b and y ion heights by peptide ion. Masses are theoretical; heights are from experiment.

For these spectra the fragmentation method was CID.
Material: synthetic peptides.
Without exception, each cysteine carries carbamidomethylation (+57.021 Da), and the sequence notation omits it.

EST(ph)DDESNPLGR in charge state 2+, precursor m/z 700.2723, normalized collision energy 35
m/z = 232.140, height = 160, ann = y2
m/z = 345.224, height = 60, ann = y3
m/z = 398.096, height = 40, ann = b3
m/z = 442.277, height = 999, ann = y4
m/z = 444.215, height = 10, ann = y8++
m/z = 501.728, height = 20, ann = y9++
m/z = 513.123, height = 50, ann = b4
m/z = 556.320, height = 230, ann = y5
m/z = 592.235, height = 50, ann = y10++
m/z = 628.150, height = 40, ann = b5
m/z = 635.751, height = 70, ann = y11++
m/z = 643.352, height = 380, ann = y6
m/z = 757.192, height = 30, ann = b6
m/z = 772.395, height = 130, ann = y7
m/z = 844.224, height = 20, ann = b7
m/z = 887.422, height = 120, ann = y8
m/z = 958.267, height = 70, ann = b8
m/z = 1002.449, height = 50, ann = y9
m/z = 1168.404, height = 50, ann = b10
m/z = 1183.463, height = 40, ann = y10
m/z = 1270.495, height = 40, ann = y11

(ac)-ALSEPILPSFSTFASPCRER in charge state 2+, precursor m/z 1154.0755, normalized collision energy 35
m/z = 443.214, height = 20, ann = b4
m/z = 540.266, height = 30, ann = b5
m/z = 605.785, height = 10, ann = y10++
m/z = 653.350, height = 20, ann = b6
m/z = 679.320, height = 20, ann = y11++
m/z = 717.346, height = 20, ann = y5
m/z = 766.435, height = 10, ann = b7
m/z = 771.362, height = 120, ann = y13++
m/z = 804.378, height = 10, ann = y6
m/z = 827.904, height = 100, ann = y14++
m/z = 875.415, height = 10, ann = y7
m/z = 884.446, height = 20, ann = y15++
m/z = 932.972, height = 999, ann = y16++
m/z = 997.494, height = 90, ann = y17++
m/z = 1022.484, height = 10, ann = y8
m/z = 1041.010, height = 20, ann = y18++
m/z = 1067.020, height = 40, ann = b19++
m/z = 1097.588, height = 50, ann = b10
m/z = 1123.531, height = 70, ann = y9
m/z = 1210.563, height = 10, ann = y10
m/z = 1541.717, height = 30, ann = y13
m/z = 1847.888, height = 40, ann = b17

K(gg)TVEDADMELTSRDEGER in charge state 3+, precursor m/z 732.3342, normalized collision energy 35
m/z = 344.193, height = 80, ann = b2
m/z = 361.183, height = 50, ann = y3
m/z = 381.180, height = 10, ann = y6++
m/z = 443.261, height = 80, ann = b3
m/z = 475.220, height = 10, ann = y8++
m/z = 490.226, height = 180, ann = y4
m/z = 531.762, height = 120, ann = y9++
m/z = 567.243, height = 10, ann = b9++
m/z = 572.304, height = 30, ann = b4
m/z = 596.284, height = 30, ann = y10++
m/z = 605.253, height = 20, ann = y5
m/z = 623.785, height = 10, ann = b10++
m/z = 661.804, height = 300, ann = y11++
m/z = 674.308, height = 40, ann = b11++
m/z = 687.331, height = 60, ann = b5
m/z = 717.824, height = 30, ann = b12++
m/z = 719.317, height = 70, ann = y12++
m/z = 754.836, height = 360, ann = y13++
m/z = 758.368, height = 10, ann = b6
m/z = 795.875, height = 20, ann = b13++
m/z = 812.349, height = 230, ann = y14++
m/z = 853.388, height = 110, ann = b14++
m/z = 873.395, height = 50, ann = b7
m/z = 876.871, height = 480, ann = y15++
m/z = 917.910, height = 80, ann = b15++
m/z = 926.405, height = 999, ann = y16++
m/z = 946.421, height = 10, ann = b16++
m/z = 976.929, height = 320, ann = y17++
m/z = 1004.435, height = 10, ann = b8
m/z = 1010.942, height = 40, ann = b17++
m/z = 1062.517, height = 10, ann = y9
m/z = 1133.478, height = 30, ann = b9

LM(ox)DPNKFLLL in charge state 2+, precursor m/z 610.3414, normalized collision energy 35
m/z = 245.186, height = 203, ann = y2
m/z = 261.127, height = 87, ann = b2
m/z = 358.270, height = 29, ann = y3
m/z = 374.242, height = 58, ann = y6++
m/z = 376.154, height = 87, ann = b3
m/z = 480.282, height = 304, ann = y8++
m/z = 488.252, height = 246, ann = b8++
m/z = 505.338, height = 29, ann = y4
m/z = 544.794, height = 999, ann = b9++
m/z = 553.799, height = 14, ann = y9++
m/z = 587.249, height = 87, ann = b5
m/z = 715.344, height = 87, ann = b6
m/z = 747.476, height = 14, ann = y6
m/z = 844.529, height = 72, ann = y7
m/z = 862.413, height = 72, ann = b7
m/z = 959.556, height = 101, ann = y8
m/z = 975.497, height = 550, ann = b8
m/z = 1088.581, height = 101, ann = b9

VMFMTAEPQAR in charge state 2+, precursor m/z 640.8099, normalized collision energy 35
m/z = 231.116, height = 80, ann = b2
m/z = 246.156, height = 20, ann = y2
m/z = 374.215, height = 10, ann = y3
m/z = 378.185, height = 200, ann = b3
m/z = 471.267, height = 999, ann = y4
m/z = 509.225, height = 110, ann = b4
m/z = 525.755, height = 539, ann = y9++
m/z = 591.276, height = 60, ann = y10++
m/z = 600.310, height = 559, ann = y5
m/z = 610.273, height = 170, ann = b5
m/z = 671.347, height = 519, ann = y6
m/z = 681.310, height = 270, ann = b6
m/z = 772.395, height = 549, ann = y7
m/z = 810.352, height = 589, ann = b7
m/z = 903.435, height = 240, ann = y8
m/z = 907.405, height = 20, ann = b8
m/z = 1035.464, height = 20, ann = b9
m/z = 1050.504, height = 350, ann = y9
m/z = 1106.501, height = 50, ann = b10

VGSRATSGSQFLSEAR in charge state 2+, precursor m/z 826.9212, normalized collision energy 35
m/z = 246.156, height = 235, ann = y2
m/z = 358.688, height = 118, ann = b8++
m/z = 375.199, height = 59, ann = y3
m/z = 400.230, height = 294, ann = b4
m/z = 402.204, height = 118, ann = b9++
m/z = 462.231, height = 176, ann = y4
m/z = 466.233, height = 118, ann = b10++
m/z = 469.241, height = 59, ann = y8++
m/z = 471.267, height = 118, ann = b5
m/z = 497.751, height = 118, ann = y9++
m/z = 539.767, height = 118, ann = b11++
m/z = 541.267, height = 118, ann = y10++
m/z = 572.315, height = 118, ann = b6
m/z = 575.315, height = 294, ann = y5
m/z = 591.791, height = 235, ann = y11++
m/z = 596.309, height = 118, ann = b12++
m/z = 627.310, height = 176, ann = y12++
m/z = 639.826, height = 235, ann = b13++
m/z = 659.347, height = 176, ann = b7
m/z = 704.347, height = 940, ann = b14++
m/z = 705.360, height = 235, ann = y13++
m/z = 716.369, height = 176, ann = b8
m/z = 722.383, height = 294, ann = y6
m/z = 748.876, height = 940, ann = y14++
m/z = 777.387, height = 411, ann = y15++
m/z = 803.401, height = 588, ann = b9
m/z = 850.442, height = 118, ann = y7
m/z = 931.459, height = 294, ann = b10
m/z = 937.474, height = 294, ann = y8
m/z = 994.495, height = 411, ann = y9
m/z = 1078.528, height = 294, ann = b11
m/z = 1081.527, height = 353, ann = y10
m/z = 1182.575, height = 470, ann = y11
m/z = 1191.612, height = 470, ann = b12
m/z = 1253.612, height = 646, ann = y12
m/z = 1278.644, height = 118, ann = b13
m/z = 1407.686, height = 999, ann = b14
m/z = 1409.713, height = 118, ann = y13
m/z = 1478.723, height = 353, ann = b15
m/z = 1496.745, height = 176, ann = y14

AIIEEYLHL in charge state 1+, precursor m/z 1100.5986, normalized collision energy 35
m/z = 382.245, height = 40, ann = y3
m/z = 427.255, height = 10, ann = b4
m/z = 545.308, height = 70, ann = y4
m/z = 556.298, height = 50, ann = b5
m/z = 674.351, height = 110, ann = y5
m/z = 719.361, height = 420, ann = b6
m/z = 803.393, height = 50, ann = y6
m/z = 832.445, height = 310, ann = b7
m/z = 916.477, height = 90, ann = y7
m/z = 969.504, height = 999, ann = b8

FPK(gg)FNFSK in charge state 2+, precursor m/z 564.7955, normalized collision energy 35
m/z = 234.145, height = 30, ann = y2
m/z = 245.128, height = 20, ann = b2
m/z = 381.213, height = 40, ann = y3
m/z = 442.735, height = 120, ann = y6++
m/z = 487.266, height = 130, ann = b3
m/z = 491.261, height = 999, ann = y7++
m/z = 495.256, height = 50, ann = y4
m/z = 634.335, height = 30, ann = b4
m/z = 642.325, height = 140, ann = y5
m/z = 748.378, height = 30, ann = b5
m/z = 884.462, height = 140, ann = y6
m/z = 895.446, height = 60, ann = b6
m/z = 981.515, height = 40, ann = y7
m/z = 982.478, height = 70, ann = b7

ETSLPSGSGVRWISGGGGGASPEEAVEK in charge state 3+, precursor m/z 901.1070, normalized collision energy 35
m/z = 431.214, height = 10, ann = b4
m/z = 622.791, height = 20, ann = y14++
m/z = 666.307, height = 50, ann = y15++
m/z = 685.857, height = 20, ann = b13++
m/z = 729.373, height = 20, ann = b14++
m/z = 757.884, height = 280, ann = b15++
m/z = 786.394, height = 10, ann = b16++
m/z = 801.399, height = 110, ann = y7
m/z = 814.905, height = 30, ann = b17++
m/z = 816.373, height = 30, ann = b9
m/z = 843.416, height = 30, ann = b18++
m/z = 871.926, height = 30, ann = b19++
m/z = 888.431, height = 90, ann = y8
m/z = 893.940, height = 20, ann = y18++
m/z = 943.474, height = 10, ann = y19++
m/z = 950.961, height = 50, ann = b21++
m/z = 959.468, height = 30, ann = y9
m/z = 971.984, height = 50, ann = y20++
m/z = 1015.500, height = 20, ann = y21++
m/z = 1016.490, height = 50, ann = y10
m/z = 1044.011, height = 50, ann = y22++
m/z = 1071.543, height = 20, ann = b11
m/z = 1073.511, height = 40, ann = y11
m/z = 1087.527, height = 30, ann = y23++
m/z = 1128.530, height = 40, ann = b24++
m/z = 1130.532, height = 30, ann = y12
m/z = 1136.054, height = 999, ann = y24++
m/z = 1187.554, height = 20, ann = y13
m/z = 1192.596, height = 30, ann = y25++
m/z = 1213.583, height = 20, ann = b26++
m/z = 1236.112, height = 50, ann = y26++
m/z = 1244.575, height = 30, ann = y14
m/z = 1278.104, height = 20, ann = b27++
m/z = 1331.607, height = 70, ann = y15
m/z = 1370.706, height = 20, ann = b13

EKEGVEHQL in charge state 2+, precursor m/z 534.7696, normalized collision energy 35
m/z = 222.608, height = 10, ann = b4++
m/z = 258.145, height = 20, ann = b2
m/z = 387.187, height = 30, ann = b3
m/z = 397.219, height = 40, ann = y3
m/z = 469.222, height = 170, ann = b8++
m/z = 470.248, height = 100, ann = y8++
m/z = 526.262, height = 999, ann = y4
m/z = 682.352, height = 60, ann = y6
m/z = 809.379, height = 30, ann = b7
m/z = 811.394, height = 60, ann = y7